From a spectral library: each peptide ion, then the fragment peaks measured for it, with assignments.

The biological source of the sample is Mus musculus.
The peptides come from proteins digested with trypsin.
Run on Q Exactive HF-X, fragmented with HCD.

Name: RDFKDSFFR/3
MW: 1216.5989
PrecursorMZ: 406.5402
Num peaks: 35
86.097 34
110.072 15
120.081 46 imm. F
129.103 100
136.076 10
143.118 10
175.119 29 y1
207.113 5
213.087 9
255.109 8 b2-17
272.136 72 b2
276.171 8 internal FK
305.161 9 y2-17
322.188 20 y2
322.661 14 b5-18^2
331.667 21 b5^2
391.208 18 a3
419.202 23 b3
436.229 17
469.257 17 y3
530.268 3 b4-17
538.278 3 y4-18
547.298 10 b4
548.294 5
556.288 45 y4
611.419 2
642.394 5
653.304 5 y5-18
671.315 42 y5
681.297 2
711.348 3
714.329 3
717.432 2
799.406 2 y6
844.492 1
ID confidence: 0.99

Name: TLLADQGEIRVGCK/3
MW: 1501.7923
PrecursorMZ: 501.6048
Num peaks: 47
120.081 22
129.102 24 y1-18
131.118 32
147.113 13 y1
175.119 67
187.144 100 a2
214.119 17
215.139 38 b2
225.123 14
242.150 40
271.176 37
291.166 18
300.155 4 internal LAD
307.144 3 y3
327.202 7
328.223 4 b3
332.533 3
358.161 7
404.251 9
436.229 14
484.288 35
485.301 11
486.751 14 y9-17^2
495.264 11 y9^2
533.295 9
552.776 12 y10^2
588.295 20 y11^2
644.837 25 y12^2
648.319 20
675.397 8 y6
700.356 2
701.377 2 y13^2
743.385 2
761.403 55
774.442 2
861.460 16 y8
872.434 14
888.363 4
889.468 5
972.496 3 y9-17
973.488 1
976.450 1
989.518 4 y9
1087.518 1 y10-17
1104.545 7 y10
1106.544 1
1175.577 2 y11
ID confidence: 0.99

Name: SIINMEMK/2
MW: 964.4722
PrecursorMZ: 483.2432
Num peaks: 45
70.066 21
72.081 32
84.045 11 imm. E-18
84.081 21 imm. K-17
86.097 100 imm. L/I
110.072 22
129.102 39 y1-18
136.076 21
147.113 24 y1
173.128 80 a2
197.128 19
201.123 17 b2
214.155 6
215.139 12
228.134 12 internal IN
260.196 6
278.153 8 y2
359.180 2
367.238 2
374.251 3
375.133 4 internal NME
389.186 3 y3-18
398.204 3
428.209 3
465.299 3
488.219 3 internal INME
503.294 4
509.769 8
510.264 9
538.232 4 y4
573.818 4
630.366 3
630.880 2
632.336 6
652.277 8 y5
653.294 2
667.302 2
707.388 2
718.347 3
765.361 15 y6
795.397 12
869.502 1
908.479 4
909.514 2
1000.551 1
ID confidence: 0.99

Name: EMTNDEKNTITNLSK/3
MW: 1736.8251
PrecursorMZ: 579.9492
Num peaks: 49
129.102 61 y1-18
136.076 20
147.113 20 y1
167.082 62
175.119 37
185.092 37
216.098 39
233.095 32 a2
234.145 39 y2
255.146 20
268.141 15
285.167 16
329.182 11 internal NTI
331.125 10 internal TND
344.127 13 b3-18
347.229 16 y3
359.117 6 internal NDE
381.692 9
416.216 4 internal TNLS
460.168 5 internal TNDE
461.273 18 y4
462.269 3
483.735 3
485.281 4
562.319 100 y5
571.310 63
571.805 59
624.350 18
675.405 26 y6
680.345 9 y12-17^2
688.857 14 y12^2
730.869 9 y13-17^2
739.379 22 y13^2
762.378 28
776.449 14 y7
872.480 6 y8-18
873.481 7 y8-18 13C
875.461 19
888.457 14
890.498 17 y8
916.470 7
926.369 2
930.494 3
941.486 2
944.372 8 b8-18
1003.514 4
1018.587 4 y9
1027.411 7
1045.413 8 b9-18
ID confidence: 0.99